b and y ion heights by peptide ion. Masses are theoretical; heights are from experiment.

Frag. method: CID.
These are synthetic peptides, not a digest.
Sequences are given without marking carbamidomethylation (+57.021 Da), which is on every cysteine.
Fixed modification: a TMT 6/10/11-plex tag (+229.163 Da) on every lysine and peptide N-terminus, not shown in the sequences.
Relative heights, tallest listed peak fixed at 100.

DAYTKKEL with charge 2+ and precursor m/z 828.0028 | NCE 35
655.91 (100) (y7++)
762.46 (45) (b7++)
697.93 (15) (b6++)
345.20 (8) (b1)
1310.81 (8) (y7)
1076.71 (6) (y5)
618.40 (5) (y3)
1239.77 (5) (y6)
416.23 (4) (b2)
579.30 (4) (b3)
620.39 (4) (y6++)
975.66 (4) (y4)
538.86 (3) (y5++)
488.33 (2) (y4++)
680.35 (2) (b4)
1037.60 (2) (b5)

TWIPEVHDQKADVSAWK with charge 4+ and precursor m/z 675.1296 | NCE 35
627.01 (100) (b12+++)
614.68 (73) (y12+++)
856.48 (31) (b5)
660.03 (29) (b13+++)
803.45 (28) (y10++)
819.49 (23) (y5)
562.36 (22) (y2)
376.28 (20) (y1)
630.38 (19) (b3)
720.42 (18) (y4)
934.52 (17) (y6)
581.66 (15) (y11+++)
712.72 (15) (b15+++)
564.99 (14) (b10+++)
745.94 (14) (y9++)
604.32 (13) (b8++)
955.55 (13) (b6)
546.81 (10) (b7++)
633.39 (10) (y3)
689.04 (10) (b14+++)
690.05 (9) (y14+++)
846.98 (9) (b10++)
871.98 (9) (y11++)
657.69 (7) (y13+++)
588.67 (6) (b11+++)
517.30 (5) (b2)
774.75 (5) (b16+++)
789.77 (5) (y16+++)
668.35 (4) (b9++)
681.91 (4) (y8++)
989.54 (4) (b13++)
1034.57 (4) (y14++)
921.52 (3) (y12++)
940.01 (3) (b12++)
331.22 (2) (b1)
454.94 (2) (y8+++)
503.28 (2) (y7++)
535.97 (2) (y10+++)
727.43 (2) (b4)
882.50 (2) (b11++)
1005.56 (2) (y7)
1068.58 (2) (b15++)
1091.11 (2) (y15++)
1092.60 (2) (b7)
281.68 (1) (y2++)
1033.06 (1) (b14++)

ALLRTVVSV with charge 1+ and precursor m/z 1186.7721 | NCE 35
1069.69 (100) (b8)
982.66 (62) (b7)
683.48 (57) (b4)
527.38 (48) (b3)
414.29 (35) (b2)
883.59 (22) (b6)
784.52 (18) (b5)
660.40 (13) (y6)
773.49 (13) (y7)
886.57 (12) (y8)